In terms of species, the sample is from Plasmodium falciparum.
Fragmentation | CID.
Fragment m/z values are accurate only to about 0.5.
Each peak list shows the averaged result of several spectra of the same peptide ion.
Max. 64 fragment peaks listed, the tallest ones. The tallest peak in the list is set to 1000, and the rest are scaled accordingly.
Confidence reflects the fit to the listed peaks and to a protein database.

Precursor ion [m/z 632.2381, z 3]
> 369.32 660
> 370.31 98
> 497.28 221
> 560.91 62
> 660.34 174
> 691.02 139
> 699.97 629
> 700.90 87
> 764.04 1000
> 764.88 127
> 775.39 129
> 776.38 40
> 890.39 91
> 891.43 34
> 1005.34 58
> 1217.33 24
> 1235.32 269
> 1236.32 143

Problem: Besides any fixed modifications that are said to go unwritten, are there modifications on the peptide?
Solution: None.

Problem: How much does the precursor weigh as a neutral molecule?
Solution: Take the m/z, subtract 1.00728, multiply what remains by 3, and you get 1893.692 Da.

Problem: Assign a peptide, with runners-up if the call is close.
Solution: HYEDDDDDDDYQPPR
Reliability: 99%
Also possible: none in contention

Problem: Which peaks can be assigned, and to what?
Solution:
* 369.32 = y3
* 497.28 = y4
* 775.39 = y6
* 1235.32 = b10
* 699.97 = b11^2+
* 764.04 = b12^2+
* 691.02 = b11-H2O^2+
* 660.34 = y5 or b5
* 890.39 = y7 or b7
* 370.31 = y3 13C
* 776.38 = y6 13C
* 1236.32 = b10 13C

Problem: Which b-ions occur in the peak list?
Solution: b10, b11 and b12.

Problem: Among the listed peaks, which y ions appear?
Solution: y3, y4 and y6.

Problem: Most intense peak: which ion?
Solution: m/z 764.04 is labelled b12^2+, which refers to the first 12 residues (HYEDDDDDDDYQ), charge 2+.